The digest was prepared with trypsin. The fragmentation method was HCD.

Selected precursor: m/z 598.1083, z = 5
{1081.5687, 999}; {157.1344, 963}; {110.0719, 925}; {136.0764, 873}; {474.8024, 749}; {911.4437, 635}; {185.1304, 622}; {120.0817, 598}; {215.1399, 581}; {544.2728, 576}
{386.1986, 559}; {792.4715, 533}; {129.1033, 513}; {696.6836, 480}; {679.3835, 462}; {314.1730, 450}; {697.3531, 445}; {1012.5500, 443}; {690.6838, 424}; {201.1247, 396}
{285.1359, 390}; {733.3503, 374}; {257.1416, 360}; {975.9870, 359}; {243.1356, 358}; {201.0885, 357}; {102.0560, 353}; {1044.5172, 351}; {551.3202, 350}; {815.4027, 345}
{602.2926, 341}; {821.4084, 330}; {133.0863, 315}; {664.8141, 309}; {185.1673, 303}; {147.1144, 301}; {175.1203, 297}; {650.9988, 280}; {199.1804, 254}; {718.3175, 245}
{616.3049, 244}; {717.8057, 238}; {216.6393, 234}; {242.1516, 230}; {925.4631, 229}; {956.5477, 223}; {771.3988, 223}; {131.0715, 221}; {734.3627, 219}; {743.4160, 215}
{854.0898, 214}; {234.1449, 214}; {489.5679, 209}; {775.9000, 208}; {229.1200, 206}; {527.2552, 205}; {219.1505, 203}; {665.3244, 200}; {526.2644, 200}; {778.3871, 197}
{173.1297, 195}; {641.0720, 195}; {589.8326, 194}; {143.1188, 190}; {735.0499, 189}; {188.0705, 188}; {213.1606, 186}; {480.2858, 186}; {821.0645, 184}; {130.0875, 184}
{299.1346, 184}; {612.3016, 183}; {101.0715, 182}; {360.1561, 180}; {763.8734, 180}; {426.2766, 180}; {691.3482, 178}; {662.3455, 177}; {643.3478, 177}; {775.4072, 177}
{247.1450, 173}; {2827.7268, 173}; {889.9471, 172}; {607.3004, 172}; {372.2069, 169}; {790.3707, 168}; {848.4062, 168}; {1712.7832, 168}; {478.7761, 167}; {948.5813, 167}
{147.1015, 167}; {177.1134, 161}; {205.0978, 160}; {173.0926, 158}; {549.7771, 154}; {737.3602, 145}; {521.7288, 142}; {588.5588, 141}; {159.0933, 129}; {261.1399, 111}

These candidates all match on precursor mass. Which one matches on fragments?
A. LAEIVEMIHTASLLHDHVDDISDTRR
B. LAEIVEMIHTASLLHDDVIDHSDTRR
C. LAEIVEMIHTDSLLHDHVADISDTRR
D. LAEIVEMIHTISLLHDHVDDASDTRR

LAEIVEMIHTASLLHDDVIDHSDTRR, candidate B. Count of matched b and y ions: 16 for A, 19 for B, 12 for C and 12 for D.

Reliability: 0.99
Matched peaks: 175.1203 is y1 | 216.6393 is y3²⁺ | 771.3988 is y6 | 386.1986 is y6²⁺ | 549.7771 is y9²⁺ | 607.3004 is y10²⁺ | 664.8141 is y11²⁺ | 733.3503 is y12²⁺ | 889.9471 is y15²⁺ | 925.4631 is y16²⁺ | 975.9870 is y17²⁺ | 650.9988 is y17³⁺ | 1044.5172 is y18²⁺ | 696.6836 is y18³⁺ | 734.3627 is y19³⁺ | 821.0645 is y21³⁺ | 854.0898 is y22³⁺ | 185.1304 is b2 | 314.1730 is b3 | 616.3049 is y5-H2O | 157.1344 is a2 | 102.0560 is immonium E | 110.0719 is immonium H